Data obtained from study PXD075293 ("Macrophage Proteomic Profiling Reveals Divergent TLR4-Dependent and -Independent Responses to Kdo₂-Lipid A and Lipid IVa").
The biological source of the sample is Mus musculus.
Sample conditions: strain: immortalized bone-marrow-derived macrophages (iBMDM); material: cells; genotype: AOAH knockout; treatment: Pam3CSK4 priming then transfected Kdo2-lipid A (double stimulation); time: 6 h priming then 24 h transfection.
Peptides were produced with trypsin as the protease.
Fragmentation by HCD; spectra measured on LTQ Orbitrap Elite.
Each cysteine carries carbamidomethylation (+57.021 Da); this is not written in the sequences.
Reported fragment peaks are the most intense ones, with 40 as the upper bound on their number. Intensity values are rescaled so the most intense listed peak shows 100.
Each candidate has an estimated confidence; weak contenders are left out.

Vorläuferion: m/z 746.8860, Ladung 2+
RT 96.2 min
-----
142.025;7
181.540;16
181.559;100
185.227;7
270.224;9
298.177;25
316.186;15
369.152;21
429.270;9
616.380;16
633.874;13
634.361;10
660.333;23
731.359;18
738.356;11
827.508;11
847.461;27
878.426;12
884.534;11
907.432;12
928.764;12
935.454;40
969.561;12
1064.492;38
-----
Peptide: TTLLEGFAGVEEAR
P(correct): 0.90
Could also be: nothing close
Precursor mass error: +0.4 ppm | Share of listed intensity explained: 38% | Protein: Nuclear pore complex protein Nup214 (Nup214, Q80U93) | Position in protein: 764-777 | Taxon: Mus musculus | Precursor neutral mass: 1491.757 Da
Annotation:
-----
142.025;7 [n/a]
181.540;16 [n/a]
181.559;100 [n/a]
185.227;7 [n/a]
270.224;9 [n/a]
298.177;25 [b3-H2O]
316.186;15 [b3]
369.152;21 [n/a]
429.270;9 [b4]
616.380;16 [n/a]
633.874;13 [n/a]
634.361;10 [n/a]
660.333;23 [y6]
731.359;18 [y7]
738.356;11 [n/a]
827.508;11 [n/a]
847.461;27 [n/a]
878.426;12 [y8]
884.534;11 [n/a]
907.432;12 [n/a]
928.764;12 [n/a]
935.454;40 [y9]
969.561;12 [n/a]
1064.492;38 [y10]
-----